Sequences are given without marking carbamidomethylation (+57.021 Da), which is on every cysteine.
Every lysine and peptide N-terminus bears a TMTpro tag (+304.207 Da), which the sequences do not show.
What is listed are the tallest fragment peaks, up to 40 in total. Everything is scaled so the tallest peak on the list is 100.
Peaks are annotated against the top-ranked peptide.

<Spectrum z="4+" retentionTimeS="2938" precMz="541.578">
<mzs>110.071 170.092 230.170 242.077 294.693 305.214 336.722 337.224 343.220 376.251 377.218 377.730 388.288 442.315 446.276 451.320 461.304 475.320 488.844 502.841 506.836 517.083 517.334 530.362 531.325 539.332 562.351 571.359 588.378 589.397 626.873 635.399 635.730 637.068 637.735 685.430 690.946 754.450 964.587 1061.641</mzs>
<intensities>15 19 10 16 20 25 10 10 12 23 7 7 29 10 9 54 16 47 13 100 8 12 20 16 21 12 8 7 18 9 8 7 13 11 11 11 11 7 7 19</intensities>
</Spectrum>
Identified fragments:
imm H	110.07
y2 2+	294.69
tag ion	305.21
y3 2+	343.22
b1	376.25
y4-H3PO4 2+	377.73
y1	451.32
b2	475.32
b4 2+	502.84
prec-H3PO4 4+	517.08
prec-H3PO4 4+ 13C	517.33
int(PK)	530.36
y7-H3PO4 2+	531.33
y2	588.38
y3	685.43
b8-H3PO4 2+	690.95
y4-H3PO4	754.45
y6-H3PO4	964.59
y7-H3PO4	1061.64
Call: AVPKPPLS(ph)PHK
ID confidence: almost certain
Formula: C79[13C]21H167N18[15N]6O25P | Theoretical neutral mass: 2162.2798 Da | Share of listed intensity explained: 65% | Bonds covered: 6 of 10 | Residues the ladder does not order: P3-K4, P5-S8

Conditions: This sample is of Homo sapiens origin. Sample conditions: strain: HEC-50B; material: cells; time: 12 days culture; extract: phosphopeptides (Fe-NTA enrichment); mixed conditions: wild type and MAPK14 knockout, 2D monolayer and 3D spheroid; fraction: 1. The enzyme used for digestion was trypsin. The instrument was Orbitrap Exploris 480, and the fragmentation method was HCD.